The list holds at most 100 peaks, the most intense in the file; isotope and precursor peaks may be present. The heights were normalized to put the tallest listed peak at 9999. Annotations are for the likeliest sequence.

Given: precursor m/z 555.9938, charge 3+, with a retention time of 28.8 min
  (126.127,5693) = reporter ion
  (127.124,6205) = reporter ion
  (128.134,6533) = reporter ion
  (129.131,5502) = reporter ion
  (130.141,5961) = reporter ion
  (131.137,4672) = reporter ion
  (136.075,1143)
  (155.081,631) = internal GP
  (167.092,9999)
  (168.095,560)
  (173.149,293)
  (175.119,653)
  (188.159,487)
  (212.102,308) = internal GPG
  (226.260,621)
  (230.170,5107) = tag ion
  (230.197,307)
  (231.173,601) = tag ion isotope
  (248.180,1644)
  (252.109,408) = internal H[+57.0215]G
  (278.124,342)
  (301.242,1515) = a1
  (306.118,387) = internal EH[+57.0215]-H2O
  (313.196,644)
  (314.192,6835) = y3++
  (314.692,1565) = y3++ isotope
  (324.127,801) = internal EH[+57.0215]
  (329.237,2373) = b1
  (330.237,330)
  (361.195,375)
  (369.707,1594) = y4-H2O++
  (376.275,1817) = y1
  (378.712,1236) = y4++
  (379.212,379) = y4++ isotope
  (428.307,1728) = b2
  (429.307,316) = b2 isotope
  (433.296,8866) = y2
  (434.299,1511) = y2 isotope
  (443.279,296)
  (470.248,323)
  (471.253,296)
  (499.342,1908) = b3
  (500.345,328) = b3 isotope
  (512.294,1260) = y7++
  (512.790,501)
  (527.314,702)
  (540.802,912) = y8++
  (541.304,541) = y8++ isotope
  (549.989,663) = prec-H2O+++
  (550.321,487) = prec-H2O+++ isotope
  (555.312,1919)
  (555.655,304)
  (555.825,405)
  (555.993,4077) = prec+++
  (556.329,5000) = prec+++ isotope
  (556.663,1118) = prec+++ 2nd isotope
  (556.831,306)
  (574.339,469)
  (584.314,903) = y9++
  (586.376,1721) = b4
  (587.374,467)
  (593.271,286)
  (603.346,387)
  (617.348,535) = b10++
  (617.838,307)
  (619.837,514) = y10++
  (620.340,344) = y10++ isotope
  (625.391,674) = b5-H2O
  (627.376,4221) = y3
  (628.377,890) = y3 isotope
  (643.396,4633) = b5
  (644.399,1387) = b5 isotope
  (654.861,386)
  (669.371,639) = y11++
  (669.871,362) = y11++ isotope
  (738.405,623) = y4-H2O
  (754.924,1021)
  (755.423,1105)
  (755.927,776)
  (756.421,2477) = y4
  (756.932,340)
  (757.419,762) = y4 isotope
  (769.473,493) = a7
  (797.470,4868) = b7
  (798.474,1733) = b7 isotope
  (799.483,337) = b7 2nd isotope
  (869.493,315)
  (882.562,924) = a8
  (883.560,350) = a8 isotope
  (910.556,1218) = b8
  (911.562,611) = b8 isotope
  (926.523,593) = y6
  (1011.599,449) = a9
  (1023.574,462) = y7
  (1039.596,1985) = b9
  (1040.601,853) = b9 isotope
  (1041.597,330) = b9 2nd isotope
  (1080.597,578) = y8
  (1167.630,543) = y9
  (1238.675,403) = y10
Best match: [+229.1629]-VVASGPGLEH[+57.0215]GK[+229.1629], fairly confident
Modified residues: a TMT 6/10/11-plex tag on the N-terminus, carbamidomethylation on H10 and a TMT 6/10/11-plex tag on K12
Monoisotopic mass: 1664.9615 Da
Precursor mass error: -1.2 ppm
Intensity explained: 82%
Bonds covered: 11 of 11
Protein match: Filamin-B (FLNB, O75369)
Residues: 1136-1147
Taxon: Homo sapiens
Order taken from the database: none

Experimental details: Organism(s): Homo sapiens. Sample conditions: strain: SaOS-2; material: osteosarcoma cells; tmt mix: MST4 overexpression and empty vector control, three replicates each. Digest: trypsin. Spectra from Orbitrap Fusion, fragmentation method HCD.